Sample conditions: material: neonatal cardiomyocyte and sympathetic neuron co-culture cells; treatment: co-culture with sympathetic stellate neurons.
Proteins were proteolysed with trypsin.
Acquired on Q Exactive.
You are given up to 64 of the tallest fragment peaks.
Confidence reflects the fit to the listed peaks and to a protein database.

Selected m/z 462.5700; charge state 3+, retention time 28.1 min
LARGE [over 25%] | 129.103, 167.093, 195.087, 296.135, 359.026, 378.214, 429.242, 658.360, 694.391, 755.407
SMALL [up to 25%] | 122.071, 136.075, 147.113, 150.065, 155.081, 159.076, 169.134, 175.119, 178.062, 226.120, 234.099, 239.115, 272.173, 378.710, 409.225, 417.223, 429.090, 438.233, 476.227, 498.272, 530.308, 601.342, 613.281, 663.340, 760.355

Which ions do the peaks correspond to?
175.119 is y1 | 417.223 is y3 | 530.308 is y4 | 601.342 is y5 | 658.360 is y6 | 755.407 is y7 | 378.214 is y7++ | 195.087 is b2 | 296.135 is b3 | 438.233 is y8-NH3++ | 476.227 is b5-H2O | 613.281 is b6-H2O | 167.093 is a2 | 155.081 is internal PG | 226.120 is internal PGA | 239.115 is internal HT

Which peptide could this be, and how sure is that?
GHTPTHPGALNQR
Estimated confidence: 0.99

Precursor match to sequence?
The mass error is -5.6 ppm, as the calculated m/z is 462.5726.

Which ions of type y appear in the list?
y1, y3, y4, y5, y6 and y7.

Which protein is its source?
Heparan sulfate proteoglycan 2 (Hspg2, F1LTJ5), residues 664 to 676.